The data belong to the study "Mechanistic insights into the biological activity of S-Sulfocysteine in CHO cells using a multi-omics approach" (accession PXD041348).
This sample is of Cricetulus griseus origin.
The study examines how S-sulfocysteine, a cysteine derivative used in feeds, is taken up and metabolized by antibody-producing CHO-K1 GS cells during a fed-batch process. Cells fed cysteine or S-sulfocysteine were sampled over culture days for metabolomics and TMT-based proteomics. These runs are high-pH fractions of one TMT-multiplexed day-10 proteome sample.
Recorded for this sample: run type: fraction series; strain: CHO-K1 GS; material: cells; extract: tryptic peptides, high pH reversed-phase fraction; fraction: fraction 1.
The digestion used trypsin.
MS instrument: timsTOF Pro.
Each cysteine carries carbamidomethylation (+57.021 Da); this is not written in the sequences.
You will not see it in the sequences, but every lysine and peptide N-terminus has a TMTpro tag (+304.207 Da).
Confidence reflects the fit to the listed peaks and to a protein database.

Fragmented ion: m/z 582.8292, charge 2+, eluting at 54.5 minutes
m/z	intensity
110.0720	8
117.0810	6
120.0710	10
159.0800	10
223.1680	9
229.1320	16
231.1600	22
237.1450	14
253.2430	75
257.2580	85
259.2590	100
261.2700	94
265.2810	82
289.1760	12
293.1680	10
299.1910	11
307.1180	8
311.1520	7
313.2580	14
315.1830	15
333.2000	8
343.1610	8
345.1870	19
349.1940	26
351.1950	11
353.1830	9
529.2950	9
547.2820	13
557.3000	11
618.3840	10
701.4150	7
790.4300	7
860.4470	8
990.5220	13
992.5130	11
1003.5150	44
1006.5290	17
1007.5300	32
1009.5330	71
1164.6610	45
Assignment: ALETAAER
Confidence: 0.60
Neutral mass: 1163.644 Da
Fragment annotation: y5 at 547.2820; b3 at 618.3840; b4-H2O at 701.4150; prec at 1164.6610